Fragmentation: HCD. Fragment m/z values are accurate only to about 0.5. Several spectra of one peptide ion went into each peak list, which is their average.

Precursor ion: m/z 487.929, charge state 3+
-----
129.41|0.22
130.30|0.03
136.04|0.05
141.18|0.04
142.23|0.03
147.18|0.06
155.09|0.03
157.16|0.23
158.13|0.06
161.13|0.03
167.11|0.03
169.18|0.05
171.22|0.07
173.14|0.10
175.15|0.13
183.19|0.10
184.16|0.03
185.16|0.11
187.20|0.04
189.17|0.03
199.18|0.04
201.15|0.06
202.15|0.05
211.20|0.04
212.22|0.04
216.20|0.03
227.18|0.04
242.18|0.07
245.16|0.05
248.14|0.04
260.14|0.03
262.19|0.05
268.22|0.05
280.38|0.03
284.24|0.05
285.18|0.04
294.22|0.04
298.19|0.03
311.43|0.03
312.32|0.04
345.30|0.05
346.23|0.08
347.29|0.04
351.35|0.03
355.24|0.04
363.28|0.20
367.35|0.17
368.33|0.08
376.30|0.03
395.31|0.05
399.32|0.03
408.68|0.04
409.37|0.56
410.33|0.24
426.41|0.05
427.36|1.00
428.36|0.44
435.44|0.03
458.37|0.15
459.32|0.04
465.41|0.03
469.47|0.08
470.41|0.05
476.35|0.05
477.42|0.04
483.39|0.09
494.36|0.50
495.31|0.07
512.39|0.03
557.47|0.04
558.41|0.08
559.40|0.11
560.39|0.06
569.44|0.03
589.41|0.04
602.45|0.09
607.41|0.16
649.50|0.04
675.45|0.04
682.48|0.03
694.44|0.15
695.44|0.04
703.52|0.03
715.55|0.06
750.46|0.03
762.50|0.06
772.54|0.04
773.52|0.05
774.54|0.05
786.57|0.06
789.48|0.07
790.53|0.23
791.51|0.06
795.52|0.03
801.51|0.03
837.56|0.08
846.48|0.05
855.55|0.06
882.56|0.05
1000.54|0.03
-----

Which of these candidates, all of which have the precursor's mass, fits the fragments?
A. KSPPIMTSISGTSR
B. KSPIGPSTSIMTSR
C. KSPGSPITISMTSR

Choice B (KSPIGPSTSIMTSR).

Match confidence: confident
Annotated peaks: 175.15: y_1+, 262.19: y_2+, 363.28: y_3+, 494.36: y_4+, 607.41: y_5+, 694.44: y_6+, 795.52: y_7+, 882.56: y_8+, 216.20: b_2+, 426.41: b_4+, 483.39: b_5+, 855.55: b_9+, 345.30: y_3-H2O+, 589.41: y_5-H2O+, 199.18: b_2-NH3+, 409.37: b_4-NH3+, 465.41: b_5-H2O+, 157.16: y_1-H2O+ or b_3++, 495.31: y_4+ iso1, 695.44: y_6+ iso1